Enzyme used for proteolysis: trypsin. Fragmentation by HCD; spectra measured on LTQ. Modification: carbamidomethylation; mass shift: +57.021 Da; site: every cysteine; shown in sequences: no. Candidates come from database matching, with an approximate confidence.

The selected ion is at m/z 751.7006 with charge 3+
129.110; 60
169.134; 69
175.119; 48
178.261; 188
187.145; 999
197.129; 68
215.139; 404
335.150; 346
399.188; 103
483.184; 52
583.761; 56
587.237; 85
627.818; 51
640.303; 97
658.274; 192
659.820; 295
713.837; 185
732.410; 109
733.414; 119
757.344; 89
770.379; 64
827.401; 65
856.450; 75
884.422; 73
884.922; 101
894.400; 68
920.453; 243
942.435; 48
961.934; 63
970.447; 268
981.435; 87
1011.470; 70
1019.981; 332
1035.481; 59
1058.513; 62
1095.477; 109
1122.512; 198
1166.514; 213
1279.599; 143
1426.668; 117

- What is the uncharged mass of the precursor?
  Neutral mass = 3 × (m/z − 1.00728) = 2252.080 Da.

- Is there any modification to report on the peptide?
  Nope.

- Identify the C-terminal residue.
  R = arginine.

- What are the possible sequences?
  TIVGDNNLFLANSHVAHDCR [99%]

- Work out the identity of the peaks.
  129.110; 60 [n/a]
169.134; 69 [n/a]
175.119; 48 [y1]
178.261; 188 [n/a]
187.145; 999 [a2]
197.129; 68 [b2-H2O]
215.139; 404 [b2]
335.150; 346 [y2]
399.188; 103 [n/a]
483.184; 52 [n/a]
583.761; 56 [y10 2+]
587.237; 85 [y4]
627.818; 51 [n/a]
640.303; 97 [y11 2+]
658.274; 192 [y5]
659.820; 295 [n/a]
713.837; 185 [y12 2+]
732.410; 109 [n/a]
733.414; 119 [n/a]
757.344; 89 [y6]
770.379; 64 [y13 2+]
827.401; 65 [y14 2+]
856.450; 75 [n/a]
884.422; 73 [y15 2+]
884.922; 101 [y15 2+ isotope]
894.400; 68 [y7]
920.453; 243 [n/a]
942.435; 48 [n/a]
961.934; 63 [y17-NH3 2+]
970.447; 268 [y17 2+]
981.435; 87 [y8]
1011.470; 70 [y18-NH3 2+]
1019.981; 332 [y18 2+]
1035.481; 59 [n/a]
1058.513; 62 [n/a]
1095.477; 109 [y9]
1122.512; 198 [n/a]
1166.514; 213 [y10]
1279.599; 143 [y11]
1426.668; 117 [y12]

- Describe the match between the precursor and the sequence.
  The theoretical m/z is 751.6992, which gives an error of +1.9 ppm.

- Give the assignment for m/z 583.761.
  Peak m/z 583.761 -> y10 2+: the last 10 residues (ANSHVAHDCR), charge 2+.

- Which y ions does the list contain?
  y1, y2, y4, y5, y6, y7, y8, y9, y10, y11, y12, y13, y14, y15, y17 and y18.